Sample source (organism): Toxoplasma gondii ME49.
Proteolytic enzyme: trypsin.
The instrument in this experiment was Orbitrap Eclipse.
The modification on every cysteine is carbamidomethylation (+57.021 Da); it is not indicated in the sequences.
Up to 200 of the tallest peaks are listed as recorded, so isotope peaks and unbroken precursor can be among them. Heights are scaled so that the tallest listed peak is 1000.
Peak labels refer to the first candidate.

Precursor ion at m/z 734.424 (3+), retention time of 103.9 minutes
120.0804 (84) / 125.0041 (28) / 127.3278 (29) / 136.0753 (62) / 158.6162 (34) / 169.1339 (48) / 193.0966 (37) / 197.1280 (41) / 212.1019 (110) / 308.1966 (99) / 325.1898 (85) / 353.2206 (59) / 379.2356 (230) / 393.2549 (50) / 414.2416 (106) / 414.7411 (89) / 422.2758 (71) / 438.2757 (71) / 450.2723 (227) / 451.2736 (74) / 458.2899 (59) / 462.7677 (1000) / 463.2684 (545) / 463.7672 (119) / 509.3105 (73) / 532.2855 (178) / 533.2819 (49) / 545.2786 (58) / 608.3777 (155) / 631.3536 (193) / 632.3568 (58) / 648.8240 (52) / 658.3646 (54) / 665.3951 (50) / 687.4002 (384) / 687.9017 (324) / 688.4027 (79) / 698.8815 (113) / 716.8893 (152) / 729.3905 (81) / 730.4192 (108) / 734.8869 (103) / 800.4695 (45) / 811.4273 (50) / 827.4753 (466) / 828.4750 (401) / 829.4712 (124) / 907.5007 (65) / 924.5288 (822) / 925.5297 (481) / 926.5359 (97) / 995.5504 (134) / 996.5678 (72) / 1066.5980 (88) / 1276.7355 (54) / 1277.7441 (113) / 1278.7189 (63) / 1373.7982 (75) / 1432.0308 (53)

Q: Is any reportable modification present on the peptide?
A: Modifications to report: none.

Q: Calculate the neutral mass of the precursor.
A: 2200.250 Da = 3 × (m/z − 1.00728).

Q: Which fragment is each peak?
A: 532.29 [y(6)], 631.35 [y(7)], 730.42 [y(8)], 827.48 [y(9)], 414.24 [y(9) 2+], 924.53 [y(10)], 462.77 [y(10) 2+], 995.55 [y(11)], 1066.60 [y(12)], 1276.74 [y(14)], 1373.80 [y(15)], 687.40 [y(15) 2+], 545.28 [b(5)], 658.36 [b(6)], 729.39 [b(7)], 1277.74 [b(13)], 811.43 [b(8)-NH3], 907.50 [b(9)-H2O], 193.10 [a(2)], 169.13 [internal-VP-CO], 197.13 [internal-VP], 212.10 [internal-PN], 308.20 [internal-PPL], 325.19 [internal-PNL], 353.22 [internal-PLAA], 379.24 [internal-PPLA], 438.28 [internal-PNLL], 450.27 [internal-PPLAA], 509.31 [internal-PNLLA], 608.38 [internal-PNLLAV], 136.08 [imm. Y], 414.74 [y(9) 2+ 13C], 451.27 [internal-PPLAA 13C], 463.27 [y(10) 2+ 13C], 463.77 [y(10) 2+ 13C2], 632.36 [y(7) 13C], 687.90 [y(15) 2+ 13C], 688.40 [y(15) 2+ 13C2], 828.48 [y(9) 13C], 829.47 [y(9) 13C2], 925.53 [y(10) 13C], 926.54 [y(10) 13C2]

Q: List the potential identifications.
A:
* GYPNLLAVPPLAAPPVVGGSGVR (near certain)

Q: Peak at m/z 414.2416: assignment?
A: The peak at m/z 414.2416 comes from y(9) 2+, that is, the last 9 residues (PVVGGSGVR), charge 2+.

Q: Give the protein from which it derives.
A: RNA polymerase II associated Paf1 complex component PAF1 (PAF1, A0A125YK22), residues 148 to 170.

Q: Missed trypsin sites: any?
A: No site was missed.